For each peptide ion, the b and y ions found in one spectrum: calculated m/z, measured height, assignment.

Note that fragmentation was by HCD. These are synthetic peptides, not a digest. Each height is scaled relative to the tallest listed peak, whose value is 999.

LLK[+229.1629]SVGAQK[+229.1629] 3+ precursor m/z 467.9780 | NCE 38
227.175	100	b(2)
252.671	40	y(2)^2
292.720	90	b(3)^2
376.276	470	y(1)
504.334	250	y(2)
575.371	100	y(3)
584.433	150	b(3)
588.379	190	y(7)^2
632.393	999	y(4)
644.921	20	y(8)^2
671.465	130	b(4)
731.461	40	y(5)
770.534	20	b(5)
818.493	40	y(6)
827.555	20	b(6)

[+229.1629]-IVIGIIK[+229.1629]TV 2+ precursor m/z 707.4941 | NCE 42
343.254	999	b(1)
430.294	40	y(6)^2
442.323	839	b(2)
555.407	270	b(3)
576.392	340	y(3)
598.431	150	b(7)^2
612.428	480	b(4)
648.955	40	b(8)^2
689.476	250	y(4)
725.512	310	b(5)
802.560	70	y(5)
838.596	150	b(6)
859.581	350	y(6)
972.665	200	y(7)
1071.734	190	y(8)

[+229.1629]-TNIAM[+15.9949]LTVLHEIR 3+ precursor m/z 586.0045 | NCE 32
175.119	320	y(1)
277.656	200	y(4)^2
288.203	310	y(2)
334.198	190	y(5)^2
383.732	70	y(6)^2
417.246	180	y(3)
434.256	140	y(7)^2
445.261	420	b(2)
490.798	70	y(8)^2
554.305	809	y(4)
558.345	999	b(3)
564.316	100	y(9)^2
599.834	40	y(10)^2
629.382	919	b(4)
656.376	50	y(11)^2
667.389	839	y(5)
670.384	40	b(10)^2
734.905	120	b(11)^2
766.457	649	y(6)
776.417	569	b(5)
867.505	749	y(7)
889.501	140	b(6)
980.589	360	y(8)
990.549	130	b(7)
1089.618	60	b(8)
1127.624	70	y(9)
1202.702	60	b(9)

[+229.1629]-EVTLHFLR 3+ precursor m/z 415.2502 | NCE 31
175.119	230	y(1)
286.669	699	y(4)^2
288.203	190	y(2)
343.211	50	y(5)^2
359.213	250	b(1)
393.735	10	y(6)^2
405.240	100	b(5)^2
435.271	999	y(3)
443.269	20	y(7)^2
458.281	420	b(2)
478.774	10	b(6)^2
559.329	859	b(3)
572.330	619	y(4)
672.413	420	b(4)
685.414	90	y(5)
786.462	40	y(6)
885.531	20	y(7)

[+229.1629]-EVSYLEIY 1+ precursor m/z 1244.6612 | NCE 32
359.213	739	b(1)
458.281	639	b(2)
545.313	859	b(3)
708.377	889	b(4)
821.461	669	b(5)
950.503	999	b(6)
1063.587	160	b(7)

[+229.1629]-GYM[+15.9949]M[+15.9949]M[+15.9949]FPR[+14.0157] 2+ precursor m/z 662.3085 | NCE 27
189.135	500	y(1)
286.187	999	y(2)
287.192	470	b(1)
433.256	250	y(3)
450.255	460	b(2)
597.290	340	b(3)
744.326	190	b(4)
891.361	260	b(5)
1038.430	719	b(6)
1135.482	100	b(7)

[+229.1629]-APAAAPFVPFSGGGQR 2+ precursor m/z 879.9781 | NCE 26
175.119	50	y(1)
301.207	999	b(1)
398.260	30	b(2)
469.297	80	b(3)
474.242	20	y(5)
540.334	220	b(4)
561.274	20	y(6)
574.796	20	y(11)^2
611.371	460	b(5)
729.878	210	y(15)^2
805.395	250	y(8)
855.493	50	b(7)
904.464	30	y(9)
954.561	180	b(8)
1051.532	20	y(10)
1148.585	380	y(11)
1219.622	100	y(12)
1290.659	40	y(13)
1361.696	10	y(14)
1458.749	420	y(15)
1584.837	10	b(15)